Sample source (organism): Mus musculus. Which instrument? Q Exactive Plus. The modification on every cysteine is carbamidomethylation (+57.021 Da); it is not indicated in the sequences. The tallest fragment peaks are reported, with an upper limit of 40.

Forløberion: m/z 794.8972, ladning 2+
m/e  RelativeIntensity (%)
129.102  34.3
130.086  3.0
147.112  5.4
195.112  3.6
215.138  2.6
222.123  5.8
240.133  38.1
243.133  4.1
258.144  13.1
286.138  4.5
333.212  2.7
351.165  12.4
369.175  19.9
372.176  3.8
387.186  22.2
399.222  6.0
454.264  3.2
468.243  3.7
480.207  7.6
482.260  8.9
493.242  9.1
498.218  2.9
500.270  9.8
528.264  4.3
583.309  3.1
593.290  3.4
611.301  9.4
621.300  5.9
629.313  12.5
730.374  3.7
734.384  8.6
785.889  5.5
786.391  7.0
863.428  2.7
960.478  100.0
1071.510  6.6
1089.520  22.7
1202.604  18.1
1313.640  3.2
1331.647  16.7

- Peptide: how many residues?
  Residue count: 13.

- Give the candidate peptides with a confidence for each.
  - EKELEPELQCSVK - 0.99

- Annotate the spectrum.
  129.102 = y1-H2O, 130.086 = y1-NH3, 147.112 = y1, 215.138 = internal EL-CO, 240.133 = b2-H2O, 243.133 = internal EL, 258.144 = b2, 333.212 = y3, 369.175 = b3-H2O, 372.176 = internal ELE, 387.186 = b3, 468.243 = internal PELQ, 482.260 = b4-H2O, 493.242 = y4, 500.270 = b4, 593.290 = y10-NH3++, 611.301 = b5-H2O, 621.300 = y5, 629.313 = b5, 730.374 = y12++, 734.384 = y6, 785.889 = prec-H2O++, 786.391 = prec-H2O++ iso1, 863.428 = y7, 960.478 = y8, 1071.510 = y9-H2O, 1089.520 = y9, 1202.604 = y10, 1313.640 = y11-H2O, 1331.647 = y11

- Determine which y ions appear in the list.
  y1, y3, y4, y5, y6, y7, y8, y9, y10, y11 and y12.

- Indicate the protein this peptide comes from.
  LINE-1 type transposase domain-containing protein 1 (L1td1, Q587J6), residues 229 to 241.

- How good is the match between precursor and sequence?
  Theoretical m/z = 794.8980, thus error = -1.0 ppm.